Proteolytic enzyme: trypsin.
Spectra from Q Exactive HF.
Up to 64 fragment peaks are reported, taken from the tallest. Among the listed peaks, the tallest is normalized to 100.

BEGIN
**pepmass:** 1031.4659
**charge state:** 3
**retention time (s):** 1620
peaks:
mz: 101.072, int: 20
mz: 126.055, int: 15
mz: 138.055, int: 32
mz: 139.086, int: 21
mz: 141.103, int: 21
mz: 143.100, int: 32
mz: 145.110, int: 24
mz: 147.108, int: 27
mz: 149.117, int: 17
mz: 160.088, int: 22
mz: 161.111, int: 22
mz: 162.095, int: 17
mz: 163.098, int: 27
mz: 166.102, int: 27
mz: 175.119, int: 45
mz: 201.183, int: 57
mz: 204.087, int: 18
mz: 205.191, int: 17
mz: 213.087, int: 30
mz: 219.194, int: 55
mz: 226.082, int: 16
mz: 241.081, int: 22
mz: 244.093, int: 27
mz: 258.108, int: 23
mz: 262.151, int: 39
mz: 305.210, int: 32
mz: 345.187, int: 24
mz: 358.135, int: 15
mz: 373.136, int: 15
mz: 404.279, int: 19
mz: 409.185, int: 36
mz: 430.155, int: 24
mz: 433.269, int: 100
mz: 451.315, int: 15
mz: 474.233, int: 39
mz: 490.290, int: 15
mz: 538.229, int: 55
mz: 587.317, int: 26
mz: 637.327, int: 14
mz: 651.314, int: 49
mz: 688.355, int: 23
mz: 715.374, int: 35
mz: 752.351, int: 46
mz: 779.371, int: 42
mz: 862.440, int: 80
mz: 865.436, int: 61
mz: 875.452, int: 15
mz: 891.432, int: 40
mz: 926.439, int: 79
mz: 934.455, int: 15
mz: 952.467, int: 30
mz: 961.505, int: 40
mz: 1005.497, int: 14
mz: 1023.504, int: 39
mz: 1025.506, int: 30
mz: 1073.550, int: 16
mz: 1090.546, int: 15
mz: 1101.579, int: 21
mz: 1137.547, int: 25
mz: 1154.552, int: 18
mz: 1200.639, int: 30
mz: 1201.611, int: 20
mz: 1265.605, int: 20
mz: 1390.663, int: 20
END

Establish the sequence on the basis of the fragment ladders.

Precursor neutral mass is 3091.376 Da (m/z 1031.4659, charge state 3+).

y series, C-terminal end first, starting from the mass of water plus a proton (19.018):
y1 175.119: +156.101 = R
y2 262.151: +87.032 = S
y3 409.185: +147.034 = M(+15.99)
y4 538.229: +129.044 = E
y5 651.314: +113.085 = L/I
y6 779.371: +128.057 = Q
y7 926.439: +147.068 = F
y8 1025.506: +99.067 = V
y9 1154.552: +129.046 = E
Beyond the last y ion, up to the whole peptide (MH+): 1937.83 = a gap, not read here

b series read N-terminus first; origin at a proton (1.007):
b1 433.269: +432.262 = Q with the terminal +304.21
b2 490.290: +57.021 = G
b3 637.327: +147.037 = M(+15.99)
b4 752.351: +115.024 = D
b5 865.436: +113.085 = L/I
b6 952.467: +87.031 = S
b7 1023.504: +71.037 = A
b8 1137.547: +114.043 = N
b9 1265.605: +128.058 = Q

Joining the ladders at b 1265.605 and y 1154.552: 673.23 = a gap, not read here

Putting the steps together: [iTRAQ8plex]-QGM[Oxidation]DLSANQ<673.23>EVFQLEM[Oxidation]SR. This is not a full sequence. I and L are not distinguished.

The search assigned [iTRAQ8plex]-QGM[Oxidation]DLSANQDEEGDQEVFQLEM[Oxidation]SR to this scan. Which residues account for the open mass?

673.23 Da is DEEGDQ, whose residues add up to 673.219.
Calculated mass 3091.365 Da; observed 3091.376 Da.

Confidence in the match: secure
Fragment annotation:
immonium Q: 101.07
y1: 175.12
int. QD: 244.09
int. QE: 258.11
y2: 262.15
tag ion: 305.21
y3-CH4SO: 345.19
int. NQD: 358.14
int. QDE: 373.14
y3: 409.19
int. EGDQ: 430.16
b1: 433.27
y4-CH4SO: 474.23
b2: 490.29
y4: 538.23
y5-CH4SO: 587.32
b3: 637.33
y5: 651.31
b4-CH4SO: 688.36
y6-CH4SO: 715.37
b4: 752.35
y6: 779.37
y7-CH4SO: 862.44
b5: 865.44
y7: 926.44
b6-H2O: 934.46
b6: 952.47
y8-CH4SO: 961.51
b7-H2O: 1005.50
b7: 1023.50
y8: 1025.51
b8-CH4SO: 1073.55
y9-CH4SO: 1090.55
b8: 1137.55
y9: 1154.55
b9-CH4SO: 1201.61
b9: 1265.61
y12-CH4SO: 1390.66